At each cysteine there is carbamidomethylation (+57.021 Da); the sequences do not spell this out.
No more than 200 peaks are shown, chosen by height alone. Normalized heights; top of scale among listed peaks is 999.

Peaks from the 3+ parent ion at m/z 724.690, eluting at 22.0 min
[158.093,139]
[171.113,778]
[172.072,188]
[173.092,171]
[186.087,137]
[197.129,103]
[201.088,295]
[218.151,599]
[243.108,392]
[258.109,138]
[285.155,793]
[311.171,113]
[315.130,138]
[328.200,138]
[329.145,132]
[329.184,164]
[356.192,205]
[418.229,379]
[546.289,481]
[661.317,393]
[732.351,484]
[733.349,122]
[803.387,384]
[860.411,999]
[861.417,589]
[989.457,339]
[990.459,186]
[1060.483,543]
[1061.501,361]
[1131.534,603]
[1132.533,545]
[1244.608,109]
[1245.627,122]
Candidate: IGNATDNNKLAAEGAADQAEAK (99%)
Modified residues: none | Share of listed intensity explained: 94% | Cleavages seen: 14 of 21 | Measured neutral mass: 2171.048 Da | Residues the ladder does not order: I1-G2, T5-K9, A19-E20, A21-K22
Ion assignments: internal NA-CO (158.093); b2 (171.113); internal GN (172.072); internal AT (173.092); internal NA (186.087); internal AE (201.088); y2 (218.151); internal GNA (243.108); internal AEG (258.109); b3 (285.155); internal ADQ (315.130); a4 (328.200); internal QAE (329.145); y3-H2O (329.184); b4 (356.192); y4 (418.229); y5 (546.289); y6 (661.317); y7 (732.351); y7 iso1 (733.349); y8 (803.387); y9 (860.411); y9 iso1 (861.417); y10 (989.457); y10 iso1 (990.459); y11 (1060.483); y12 (1131.534); y12 iso1 (1132.533); y13 (1244.608)

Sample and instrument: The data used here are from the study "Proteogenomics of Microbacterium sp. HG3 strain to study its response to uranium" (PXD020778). Species of origin: Microbacterium sp. Experimental condition: strain: HG3. Proteolysis was carried out with trypsin. The data come from Q Exactive HF.